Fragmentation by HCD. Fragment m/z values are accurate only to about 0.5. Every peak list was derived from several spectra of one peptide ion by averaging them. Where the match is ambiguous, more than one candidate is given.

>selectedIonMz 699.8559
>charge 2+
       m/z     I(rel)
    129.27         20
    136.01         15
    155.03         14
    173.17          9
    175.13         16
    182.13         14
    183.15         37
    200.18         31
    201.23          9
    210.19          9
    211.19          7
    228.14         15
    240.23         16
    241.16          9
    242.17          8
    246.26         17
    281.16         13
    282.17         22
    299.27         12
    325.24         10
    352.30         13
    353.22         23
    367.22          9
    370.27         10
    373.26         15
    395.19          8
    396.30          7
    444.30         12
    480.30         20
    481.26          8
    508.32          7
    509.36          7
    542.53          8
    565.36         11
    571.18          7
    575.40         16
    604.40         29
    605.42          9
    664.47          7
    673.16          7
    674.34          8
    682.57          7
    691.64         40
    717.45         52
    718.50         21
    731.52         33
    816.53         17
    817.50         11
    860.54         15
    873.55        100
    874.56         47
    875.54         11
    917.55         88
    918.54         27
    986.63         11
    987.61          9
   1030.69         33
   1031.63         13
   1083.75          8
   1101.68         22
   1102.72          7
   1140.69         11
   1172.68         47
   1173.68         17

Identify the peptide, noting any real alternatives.
- EEGPIGVIC[Carbamidomethyl]APTR, probability 0.99

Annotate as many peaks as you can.
- y8, 873.55
- y6, 717.45
- y8 M+1, 874.56
- y5, 604.40
- y6 M+1, 718.50
- y7, 816.53
- y1, 175.13
- y3, 373.26
- y4, 444.30
- b6-H2O, 565.36
- y11, 1140.69
- y7 M+1, 817.50
- y9, 986.63
- y5 M+1, 605.42
- b4-H2O, 395.19
- y10²⁺, 542.53
- y10, 1083.75
- b5-NH3, 509.36
- b5-H2O, 508.32
- y11²⁺, 571.18
- b7, 682.57
- b7-H2O, 664.47

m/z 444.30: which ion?
m/z 444.30 represents y4, namely the last 4 residues (APTR), charge 1+.

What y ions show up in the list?
y1, y3, y4, y5, y6, y7, y8, y9, y10 and y11.